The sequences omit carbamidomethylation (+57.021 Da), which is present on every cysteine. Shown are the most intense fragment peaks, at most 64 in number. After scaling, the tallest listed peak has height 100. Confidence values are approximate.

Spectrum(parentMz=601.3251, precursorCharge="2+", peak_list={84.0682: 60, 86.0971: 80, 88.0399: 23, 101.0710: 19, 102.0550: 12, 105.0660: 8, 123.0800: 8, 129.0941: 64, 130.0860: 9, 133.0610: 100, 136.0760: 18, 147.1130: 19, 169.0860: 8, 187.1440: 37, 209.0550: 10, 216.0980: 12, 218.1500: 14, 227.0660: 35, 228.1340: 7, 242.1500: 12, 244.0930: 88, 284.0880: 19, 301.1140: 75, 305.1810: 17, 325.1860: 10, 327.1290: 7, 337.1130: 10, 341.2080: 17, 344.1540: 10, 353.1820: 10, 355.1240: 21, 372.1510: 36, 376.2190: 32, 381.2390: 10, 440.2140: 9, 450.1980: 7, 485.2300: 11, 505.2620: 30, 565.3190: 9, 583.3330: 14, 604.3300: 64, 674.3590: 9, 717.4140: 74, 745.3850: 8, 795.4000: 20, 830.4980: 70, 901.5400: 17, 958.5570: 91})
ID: DQGALIVEASAK, 99%
Modifications: none
Formula: C51H88N14O19
Error: +0.5 ppm
Share of listed intensity explained: 66%
Measured neutral mass: 1200.636 Da
Order taken from the database: D1-Q2
Fragment matches: 147.1130 is y1, 218.1500 is y2, 305.1810 is y3, 376.2190 is y4, 505.2620 is y5, 604.3300 is y6, 717.4140 is y7, 830.4980 is y8, 901.5400 is y9, 958.5570 is y10, 244.0930 is b2, 301.1140 is b3, 372.1510 is b4, 485.2300 is b5, 130.0860 is y1-NH3, 227.0660 is b2-NH3, 284.0880 is b3-NH3, 355.1240 is b4-NH3, 88.0399 is a1, 216.0980 is a2, 344.1540 is a4, 242.1500 is int GAL, 86.0971 is Imm-L/I, 101.0710 is Imm-Q, 102.0550 is Imm-E

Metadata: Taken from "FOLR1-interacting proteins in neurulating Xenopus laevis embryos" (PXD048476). Sample origin: Xenopus laevis. The protease used was trypsin. The mass spectrometer was Q Exactive.